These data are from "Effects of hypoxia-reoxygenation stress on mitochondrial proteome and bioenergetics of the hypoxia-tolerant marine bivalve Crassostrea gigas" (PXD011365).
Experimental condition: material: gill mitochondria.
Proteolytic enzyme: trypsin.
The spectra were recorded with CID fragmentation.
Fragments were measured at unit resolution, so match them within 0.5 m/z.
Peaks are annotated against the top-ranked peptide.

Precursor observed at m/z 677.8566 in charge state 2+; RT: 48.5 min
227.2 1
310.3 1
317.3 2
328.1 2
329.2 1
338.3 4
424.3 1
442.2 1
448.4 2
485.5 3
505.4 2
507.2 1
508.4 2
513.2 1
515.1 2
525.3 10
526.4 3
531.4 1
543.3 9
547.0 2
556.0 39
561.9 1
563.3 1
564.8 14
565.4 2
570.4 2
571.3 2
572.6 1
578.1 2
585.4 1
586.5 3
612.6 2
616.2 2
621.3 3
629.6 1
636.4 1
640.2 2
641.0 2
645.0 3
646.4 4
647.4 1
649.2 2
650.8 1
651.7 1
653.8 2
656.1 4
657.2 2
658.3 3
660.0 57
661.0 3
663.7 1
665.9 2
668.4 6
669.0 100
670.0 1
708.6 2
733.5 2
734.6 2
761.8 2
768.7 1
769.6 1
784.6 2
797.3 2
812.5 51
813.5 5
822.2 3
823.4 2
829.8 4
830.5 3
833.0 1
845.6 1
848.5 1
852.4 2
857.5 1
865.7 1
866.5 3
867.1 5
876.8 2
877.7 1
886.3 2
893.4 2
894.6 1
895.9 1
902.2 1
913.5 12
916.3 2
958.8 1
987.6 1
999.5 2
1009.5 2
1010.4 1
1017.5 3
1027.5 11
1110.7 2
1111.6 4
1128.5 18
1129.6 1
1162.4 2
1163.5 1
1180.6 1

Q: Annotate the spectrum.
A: b3 328.1, y2 338.3, b5-18 525.3, b5 543.3, y9-18^2 556.0, y9^2 564.8, precursor-18^2 669.0, y6 812.5, y6 13C 813.5, b8-18 852.4, y7 913.5, b9-18 999.5, b9 1017.5, y8 1027.5, y9-18 1110.7, y9-17 1111.6, y9 1128.5, y9 13C 1129.6

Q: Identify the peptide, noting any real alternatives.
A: LLTNTPETFYR
Match confidence: high

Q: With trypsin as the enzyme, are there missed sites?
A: Missed cleavages: none.

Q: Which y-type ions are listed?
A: y2, y6, y7, y8 and y9.